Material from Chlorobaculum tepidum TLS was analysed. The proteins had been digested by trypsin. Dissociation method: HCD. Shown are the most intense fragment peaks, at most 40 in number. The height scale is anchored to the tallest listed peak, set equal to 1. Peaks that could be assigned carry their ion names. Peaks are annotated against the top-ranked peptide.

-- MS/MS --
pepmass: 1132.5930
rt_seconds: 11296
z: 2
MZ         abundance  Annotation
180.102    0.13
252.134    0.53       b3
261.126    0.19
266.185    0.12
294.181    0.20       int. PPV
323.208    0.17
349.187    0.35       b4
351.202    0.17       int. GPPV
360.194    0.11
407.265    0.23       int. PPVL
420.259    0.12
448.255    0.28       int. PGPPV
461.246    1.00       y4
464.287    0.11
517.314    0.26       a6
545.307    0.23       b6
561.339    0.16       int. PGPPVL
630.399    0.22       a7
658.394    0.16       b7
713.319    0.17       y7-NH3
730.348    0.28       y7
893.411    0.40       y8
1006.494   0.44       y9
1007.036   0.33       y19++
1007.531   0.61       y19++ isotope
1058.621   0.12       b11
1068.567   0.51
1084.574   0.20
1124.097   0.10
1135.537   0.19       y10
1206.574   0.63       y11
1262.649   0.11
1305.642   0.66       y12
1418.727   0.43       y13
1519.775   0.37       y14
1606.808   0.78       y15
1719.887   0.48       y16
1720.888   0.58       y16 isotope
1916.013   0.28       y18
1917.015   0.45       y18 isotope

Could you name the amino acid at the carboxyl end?
Arginine, i.e. R.

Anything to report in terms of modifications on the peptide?
No, none to report.

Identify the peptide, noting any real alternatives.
{"PPGPPVLSTIVAEIYGPDQASR": "90%"}

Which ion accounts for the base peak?
The signal at m/z 461.246 is annotated y4: the last 4 residues (QASR), charge 1+.

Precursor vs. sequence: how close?
m/z calculated: 1132.5997. Resulting error: -5.9 ppm.

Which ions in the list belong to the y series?
y4, y7, y8, y9, y10, y11, y12, y13, y14, y15, y16, y18 and y19.